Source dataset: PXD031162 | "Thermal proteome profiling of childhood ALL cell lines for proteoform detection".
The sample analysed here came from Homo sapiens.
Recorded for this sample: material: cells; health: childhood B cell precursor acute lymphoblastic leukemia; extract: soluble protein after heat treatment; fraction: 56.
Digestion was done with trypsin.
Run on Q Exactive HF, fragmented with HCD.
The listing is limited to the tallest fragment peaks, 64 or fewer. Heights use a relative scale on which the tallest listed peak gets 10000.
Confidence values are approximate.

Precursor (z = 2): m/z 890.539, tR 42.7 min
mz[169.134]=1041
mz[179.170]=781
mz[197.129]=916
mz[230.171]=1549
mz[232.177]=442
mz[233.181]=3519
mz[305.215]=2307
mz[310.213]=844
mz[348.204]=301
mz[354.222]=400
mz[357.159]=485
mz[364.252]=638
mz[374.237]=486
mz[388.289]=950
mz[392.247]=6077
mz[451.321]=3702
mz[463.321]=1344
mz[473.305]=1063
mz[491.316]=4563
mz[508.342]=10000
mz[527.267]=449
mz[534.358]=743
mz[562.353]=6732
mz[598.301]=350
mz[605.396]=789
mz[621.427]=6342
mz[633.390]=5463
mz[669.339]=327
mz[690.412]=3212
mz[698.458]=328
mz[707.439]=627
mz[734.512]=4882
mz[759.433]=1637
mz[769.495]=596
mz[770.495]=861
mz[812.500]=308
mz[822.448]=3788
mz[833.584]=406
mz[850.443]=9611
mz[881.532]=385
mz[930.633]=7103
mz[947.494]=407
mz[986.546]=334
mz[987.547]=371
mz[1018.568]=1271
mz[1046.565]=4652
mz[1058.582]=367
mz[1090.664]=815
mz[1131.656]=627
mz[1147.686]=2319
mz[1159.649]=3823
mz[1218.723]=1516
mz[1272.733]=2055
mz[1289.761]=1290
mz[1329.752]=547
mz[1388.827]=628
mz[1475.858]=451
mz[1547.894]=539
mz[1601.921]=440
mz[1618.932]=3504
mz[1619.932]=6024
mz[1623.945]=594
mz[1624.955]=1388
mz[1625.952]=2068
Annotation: 451.32 = y1 +K[+304.2071] | 508.34 = y2 +G | 621.43 = y3 +L | 734.51 = y4 +L | 833.58 = y5 +V | 930.63 = y6 +P | 1090.66 = y7 +C[+57.0215] | 1147.69 = y8 +G | 1218.72 = y9 +A | 1289.76 = y10 +A | 1388.83 = y11 +V | 392.25 = b1 +[+304.2071]-S | 491.32 = b2 +V | 562.35 = b3 +A | 633.39 = b4 +A | 690.41 = b5 +G | 850.44 = b6 +C[+57.0215] | 947.49 = b7 +P | 1046.57 = b8 +V | 1159.65 = b9 +L | 1272.73 = b10 +L | 1329.75 = b11 +G | 473.31 = b2-H2O | 364.25 = a1 | 463.32 = a2 | 534.36 = a3 | 605.40 = a4 | 822.45 = a6 | 1018.57 = a8 | 1131.66 = a9 | 881.53 = precursor-H2O 2+ | 169.13 = int(PV-CO) | 197.13 = int(PV) | 310.21 = int(PVL) | 357.16 = int(C[+57.0215]PV) | 305.22 = tag ion
Proposed sequence: [+304.2071]-SVAAGC[+57.0215]PVLLGK[+304.2071]
ID confidence: confident, 99%
Modifications: a TMTpro tag on the N-terminus, carbamidomethylation on C6 and a TMTpro tag on K12; Molecular formula: C67[13C]14H140N16[15N]4O21S; Matched intensity: 77%; Cleavages seen: 11 of 11; Source protein: Cell death regulator Aven (AVEN, Q9NQS1); Protein's organism: Homo sapiens; Measured neutral mass: 1779.063 Da; Residues whose order the peaks leave open: none